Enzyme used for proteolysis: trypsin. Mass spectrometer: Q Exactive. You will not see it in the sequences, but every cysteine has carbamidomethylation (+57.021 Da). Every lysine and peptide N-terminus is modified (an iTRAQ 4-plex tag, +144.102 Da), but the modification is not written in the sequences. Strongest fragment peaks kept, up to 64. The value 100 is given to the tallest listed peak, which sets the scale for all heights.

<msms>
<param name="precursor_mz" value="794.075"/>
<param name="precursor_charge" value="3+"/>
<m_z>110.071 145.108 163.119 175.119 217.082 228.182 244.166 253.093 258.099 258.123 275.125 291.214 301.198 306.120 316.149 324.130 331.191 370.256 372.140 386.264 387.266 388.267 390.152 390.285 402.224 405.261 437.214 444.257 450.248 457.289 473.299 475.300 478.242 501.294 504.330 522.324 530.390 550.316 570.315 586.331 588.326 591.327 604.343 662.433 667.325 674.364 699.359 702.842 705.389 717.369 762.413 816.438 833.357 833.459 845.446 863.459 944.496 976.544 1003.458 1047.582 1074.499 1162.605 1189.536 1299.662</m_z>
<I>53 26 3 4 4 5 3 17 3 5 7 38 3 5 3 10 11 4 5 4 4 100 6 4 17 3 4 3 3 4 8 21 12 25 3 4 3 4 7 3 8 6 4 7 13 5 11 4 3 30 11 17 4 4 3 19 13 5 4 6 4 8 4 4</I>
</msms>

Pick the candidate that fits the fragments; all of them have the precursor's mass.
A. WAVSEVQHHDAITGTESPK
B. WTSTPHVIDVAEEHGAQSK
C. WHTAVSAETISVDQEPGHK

A, sequence WAVSEVQHHDAITGTESPK. Matched b and y ions by option: 20 for A, 3 for B and 2 for C.

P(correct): 0.99
Peak annotations: 110.071: imm. H, 145.108: intact tag, 217.082: int. SE, 253.093: int. HD, 275.125: int. HH, 291.214: y1, 316.149: int. VSE, 324.130: int. HDA, 331.191: b1, 370.256: y2-18, 388.267: y2, 390.152: int. HHD, 402.224: b2, 437.214: int. HDAI, 457.289: y3-18, 473.299: a3, 475.300: y3, 501.294: b3, 570.315: b4-18, 586.331: y4-18, 588.326: b4, 604.343: y4, 667.325: b10(2+), 699.359: b5-18, 702.842: b11(2+), 705.389: y5, 717.369: b5, 762.413: y6, 816.438: b6, 845.446: y7-18, 863.459: y7, 944.496: b7, 976.544: y8, 1047.582: y9, 1162.605: y10, 1299.662: y11